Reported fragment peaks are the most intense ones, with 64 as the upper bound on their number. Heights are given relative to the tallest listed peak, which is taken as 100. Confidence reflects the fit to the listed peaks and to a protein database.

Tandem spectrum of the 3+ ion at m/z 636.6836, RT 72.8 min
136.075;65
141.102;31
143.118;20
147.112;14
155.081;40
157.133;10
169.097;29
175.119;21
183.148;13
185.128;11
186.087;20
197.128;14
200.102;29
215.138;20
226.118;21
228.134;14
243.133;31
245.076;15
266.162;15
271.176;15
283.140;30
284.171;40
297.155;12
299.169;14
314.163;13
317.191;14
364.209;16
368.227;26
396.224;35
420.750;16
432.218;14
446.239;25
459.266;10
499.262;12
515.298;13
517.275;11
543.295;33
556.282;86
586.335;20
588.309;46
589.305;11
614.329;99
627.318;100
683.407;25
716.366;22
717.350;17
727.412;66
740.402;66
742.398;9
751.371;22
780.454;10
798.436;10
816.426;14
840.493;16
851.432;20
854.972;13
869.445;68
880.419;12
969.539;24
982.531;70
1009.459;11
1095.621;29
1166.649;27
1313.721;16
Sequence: AGAPAGGLFAILELAGSQHK (prob. 99%)
Modified residues: none
Elemental formula: C86H138N24O25
Precursor error: +1.3 ppm
Intensity explained: 46%
Backbone bonds with an ion: 13 of 19
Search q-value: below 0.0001
Organism: Phaeodactylum tricornutum
Neutral mass: 1907.029 Da
Order not shown by the fragments: A1-A3, A5-L8, S17-Q18
Peak annotations:
147.11  y1+
284.17  y2+
499.26  y4+
556.28  y5+
627.32  y6+
314.16  y6++
740.40  y7+
869.45  y8+
982.53  y9+
1095.62  y10+
1166.65  y11+
1313.72  y12+
854.97  y17++
200.10  b3+
297.16  b4+
266.16  y2-H2O+
851.43  y8-H2O+
186.09  internal-AGG
226.12  internal-GAP
228.13  internal-GGL
283.14  internal-PAGG
299.17  internal-AGGL
396.22  internal-PAGGL
543.30  internal-PAGGLF
Probable second peptide in the scan: ITASVSDLLEEYGVDAAR, charge 3, m/z 636.99; its peaks: y1+ 175.12, b2+ 215.14, y3+ 317.19, y4+ 432.22, y6+ 588.31, y7+ 751.37, y8+ 880.42, y9+ 1009.46

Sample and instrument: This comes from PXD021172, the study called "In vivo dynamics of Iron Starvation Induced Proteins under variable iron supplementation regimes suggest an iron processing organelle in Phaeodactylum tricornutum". Organism: Phaeodactylum tricornutum. Cells grown in Mf medium, then 3 days iron-deficient ± 1 µM Ga(III)-DFCH; sonication with digitonin, acetone precipitation, trypsin digestion, ZipTip desalting; nanoLC C18 50 cm, 2 h gradient, Q Exactive Plus, HCD Top20 DDA. Recorded for this sample: material: cells. Proteins were proteolysed with trypsin. Spectrometer: Q Exactive Plus.